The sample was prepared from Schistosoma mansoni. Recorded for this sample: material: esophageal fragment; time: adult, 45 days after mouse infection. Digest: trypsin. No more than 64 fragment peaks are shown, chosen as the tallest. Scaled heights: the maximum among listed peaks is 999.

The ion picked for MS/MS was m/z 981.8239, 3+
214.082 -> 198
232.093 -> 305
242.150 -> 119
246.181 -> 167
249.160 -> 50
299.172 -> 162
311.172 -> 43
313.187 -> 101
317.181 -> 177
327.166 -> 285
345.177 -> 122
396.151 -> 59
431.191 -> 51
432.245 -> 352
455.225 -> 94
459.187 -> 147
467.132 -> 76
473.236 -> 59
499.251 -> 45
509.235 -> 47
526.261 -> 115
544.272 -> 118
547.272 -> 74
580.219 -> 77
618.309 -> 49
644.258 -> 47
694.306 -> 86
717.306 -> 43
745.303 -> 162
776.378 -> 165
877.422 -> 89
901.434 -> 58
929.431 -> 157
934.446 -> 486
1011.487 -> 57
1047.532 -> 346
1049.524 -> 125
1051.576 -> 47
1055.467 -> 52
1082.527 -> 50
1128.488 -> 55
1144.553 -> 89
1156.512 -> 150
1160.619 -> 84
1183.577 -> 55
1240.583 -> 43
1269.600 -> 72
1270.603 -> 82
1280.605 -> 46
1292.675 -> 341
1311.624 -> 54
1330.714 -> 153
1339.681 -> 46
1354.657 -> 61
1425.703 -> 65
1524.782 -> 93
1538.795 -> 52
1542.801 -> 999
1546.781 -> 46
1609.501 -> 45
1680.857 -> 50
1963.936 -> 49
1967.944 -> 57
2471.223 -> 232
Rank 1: SGSIQALTC(cam)AQFHPDGLILGTGTADGEVK
Est. probability: 0.99
Other candidates: -
PTMs: carbamidomethylation on C9
Precursor mass error: +1.9 ppm
Share of listed intensity explained: 62%
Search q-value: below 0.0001
Source protein: Pre-mRNA-processing factor 19 (A0A5K4F9L9)
Protein's organism: Schistosoma mansoni
Neutral mass: 2942.450 Da
Order taken from the database: S1-S3, L7-H13, P14-D15, G16-L17, G22-T23, G26-E27, V28-K29
Fragment ions: y_2+ 246.181; y_4+ 432.245; y_5+ 547.272; y_6+ 618.309; y_8+ 776.378; y_9+ 877.422; y_10+ 934.446; y_11+ 1047.532; y_12+ 1160.619; y_14+ 1330.714; y_16+ 1542.801; y_24+ 2471.223; b_3+ 232.093; b_4+ 345.177; b_5+ 473.236; b_6+ 544.272; y_16-H2O+ 1524.782; b_3-H2O+ 214.082; b_4-H2O+ 327.166; b_5-H2O+ 455.225; b_6-H2O+ 526.261; a_4+ 317.181; int. IQ 242.150; int. IQA 313.187